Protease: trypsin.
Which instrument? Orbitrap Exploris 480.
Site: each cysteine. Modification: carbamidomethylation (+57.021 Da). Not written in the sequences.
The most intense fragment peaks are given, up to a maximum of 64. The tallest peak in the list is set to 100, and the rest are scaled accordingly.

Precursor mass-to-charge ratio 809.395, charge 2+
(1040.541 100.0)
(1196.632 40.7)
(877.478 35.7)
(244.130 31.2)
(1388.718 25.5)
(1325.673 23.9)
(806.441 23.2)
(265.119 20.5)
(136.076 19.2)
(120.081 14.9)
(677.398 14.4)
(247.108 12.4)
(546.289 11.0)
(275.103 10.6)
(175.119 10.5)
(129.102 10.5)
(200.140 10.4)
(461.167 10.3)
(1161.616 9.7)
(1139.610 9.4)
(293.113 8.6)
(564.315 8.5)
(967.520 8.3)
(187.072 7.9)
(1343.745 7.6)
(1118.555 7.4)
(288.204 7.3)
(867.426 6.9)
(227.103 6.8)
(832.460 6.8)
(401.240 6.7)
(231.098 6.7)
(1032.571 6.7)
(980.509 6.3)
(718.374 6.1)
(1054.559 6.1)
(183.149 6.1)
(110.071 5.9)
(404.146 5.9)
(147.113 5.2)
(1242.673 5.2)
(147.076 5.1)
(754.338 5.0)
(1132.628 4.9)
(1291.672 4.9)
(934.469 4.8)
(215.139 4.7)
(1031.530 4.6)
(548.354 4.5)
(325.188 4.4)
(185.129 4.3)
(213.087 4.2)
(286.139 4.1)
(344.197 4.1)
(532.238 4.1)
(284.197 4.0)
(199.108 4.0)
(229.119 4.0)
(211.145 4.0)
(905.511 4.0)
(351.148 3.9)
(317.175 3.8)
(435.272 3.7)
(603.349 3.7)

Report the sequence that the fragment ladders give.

The 2+ precursor ion, m/z 809.395, has neutral mass 1616.775 Da.

y ions: C-terminus first, starting mass water plus a proton (19.018):
y1 175.119: +156.101 = R
y2 288.204: +113.085 = L/I
y4 564.315: +276.111 = a mass that would fit E + F
y5 677.398: +113.083 = L/I
y6 806.441: +129.043 = E
y7 877.478: +71.037 = A
y8 1040.541: +163.063 = Y
y9 1139.610: +99.069 = V
y10 1196.632: +57.022 = G
y11 1325.673: +129.041 = E
Gap between the last y ion and the whole peptide (MH+): 292.11 = a mass that would fit E + Y

Result: [292.11]EGVYAEL[276.111]LR, incomplete where a mass is shown. Read L as L or I.

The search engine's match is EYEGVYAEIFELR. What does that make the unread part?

EY weighs 292.106, for the gap of 292.11.
FE weighs 276.111, for the gap of 276.111.
Peptide mass: 1616.772 Da (calculated).

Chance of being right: 0.99
Interpreted peaks: 175.119 = y1 | 288.204 = y2 | 564.315 = y4 | 677.398 = y5 | 806.441 = y6 | 877.478 = y7 | 1040.541 = y8 | 1139.610 = y9 | 1196.632 = y10 | 1325.673 = y11 | 293.113 = b2 | 275.103 = b2-H2O | 404.146 = b3-H2O | 461.167 = b4-H2O | 265.119 = a2 | 187.072 = int(EG) | 286.139 = int(EGV) | 120.081 = imm(F) | 136.076 = imm(Y)